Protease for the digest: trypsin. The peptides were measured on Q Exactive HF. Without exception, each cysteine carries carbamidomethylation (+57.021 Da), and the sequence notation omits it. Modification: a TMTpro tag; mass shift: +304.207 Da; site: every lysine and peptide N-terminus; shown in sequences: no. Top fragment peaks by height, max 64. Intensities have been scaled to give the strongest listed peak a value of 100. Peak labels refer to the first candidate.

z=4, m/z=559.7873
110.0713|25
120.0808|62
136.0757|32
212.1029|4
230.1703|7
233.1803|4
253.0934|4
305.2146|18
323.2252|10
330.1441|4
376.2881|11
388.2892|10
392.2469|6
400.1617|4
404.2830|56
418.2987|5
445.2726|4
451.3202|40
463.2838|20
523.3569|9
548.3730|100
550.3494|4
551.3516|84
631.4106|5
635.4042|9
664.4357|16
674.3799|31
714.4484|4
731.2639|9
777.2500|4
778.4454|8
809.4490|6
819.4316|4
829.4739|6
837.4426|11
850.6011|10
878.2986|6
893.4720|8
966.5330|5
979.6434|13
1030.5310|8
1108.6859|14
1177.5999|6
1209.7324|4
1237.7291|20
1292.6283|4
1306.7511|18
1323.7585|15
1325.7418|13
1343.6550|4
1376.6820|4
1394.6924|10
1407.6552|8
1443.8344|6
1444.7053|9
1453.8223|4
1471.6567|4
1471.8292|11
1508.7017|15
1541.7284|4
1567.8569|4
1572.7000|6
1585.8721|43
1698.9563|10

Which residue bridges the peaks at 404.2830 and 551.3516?
The observed gap, 147.0686, agrees with the residue mass of phenylalanine (F), 147.0684.

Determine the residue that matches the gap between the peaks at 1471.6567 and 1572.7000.
Gap of 101.0433 observed, consistent with residue mass 101.0477 for threonine (T).

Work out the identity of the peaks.
imm H 110.0713, imm F 120.0808, internal-HD 253.0934, whole tag 305.2146, a1 376.2881, internal-DFH 400.1617, b1 404.2830, y1 451.3202, a2 523.3569, y2 548.3730, b2 551.3516, y3-CH4SO 631.4106, b3 664.4357, y4-CH4SO 778.4454, y5-CH4SO 893.4720, y6-CH4SO 1030.5310, y7-CH4SO 1177.5999, y8-CH4SO 1292.6283, b9-H2O 1376.6820, b9 1394.6924, y9-CH4SO 1407.6552, y9 1471.6567, y10-CH4SO 1508.7017, b10 1541.7284, y10 1572.7000

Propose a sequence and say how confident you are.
{"VFITDDFHDM(ox)M(ox)PK": "99%"}

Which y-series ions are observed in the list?
y1, y2, y9 and y10.

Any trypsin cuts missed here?
There are none.

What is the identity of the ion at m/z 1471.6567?
The ion y9 accounts for m/z 1471.6567: the last 9 residues (DDFHDMMPK), charge 1+.